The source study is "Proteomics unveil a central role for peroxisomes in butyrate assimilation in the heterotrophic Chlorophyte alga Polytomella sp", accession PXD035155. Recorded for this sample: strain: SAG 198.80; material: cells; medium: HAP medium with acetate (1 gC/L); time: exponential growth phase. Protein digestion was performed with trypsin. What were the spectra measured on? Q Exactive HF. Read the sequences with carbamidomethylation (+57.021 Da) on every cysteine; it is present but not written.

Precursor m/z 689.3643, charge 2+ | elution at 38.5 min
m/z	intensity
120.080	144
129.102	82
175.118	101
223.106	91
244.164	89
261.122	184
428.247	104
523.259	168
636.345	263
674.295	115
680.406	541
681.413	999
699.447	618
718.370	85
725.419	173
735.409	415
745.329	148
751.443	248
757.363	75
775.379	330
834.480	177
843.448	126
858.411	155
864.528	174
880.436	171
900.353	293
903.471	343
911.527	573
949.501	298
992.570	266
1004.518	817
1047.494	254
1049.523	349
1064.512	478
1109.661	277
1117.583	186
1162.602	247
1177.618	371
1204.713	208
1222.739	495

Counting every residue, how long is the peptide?
It contains 12 residues.

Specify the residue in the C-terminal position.
Lysine, i.e. K.

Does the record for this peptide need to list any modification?
Reportable modification: yes; acetylation on the N-terminus.

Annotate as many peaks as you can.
{"immonium F": 120.080, "y1-H2O": 129.102, "b2": 261.122, "y4-H2O": 428.247, "b6": 718.370, "y7-H2O": 757.363, "y7": 775.379, "y8": 903.471, "y9": 1004.518, "b9": 1047.494}

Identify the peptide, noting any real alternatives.
(+42.01)-AFLTKDDVDALK
Reliability: highly likely, 95%
Competing matches: nothing close
Probable second peptide in the scan: VTLDDVVLGQYR, 2+, precursor 689.37. Ions: y1 175.118, y4 523.259, y5 636.345, y6 735.409, y7 834.480, y8 949.501, y10 1177.618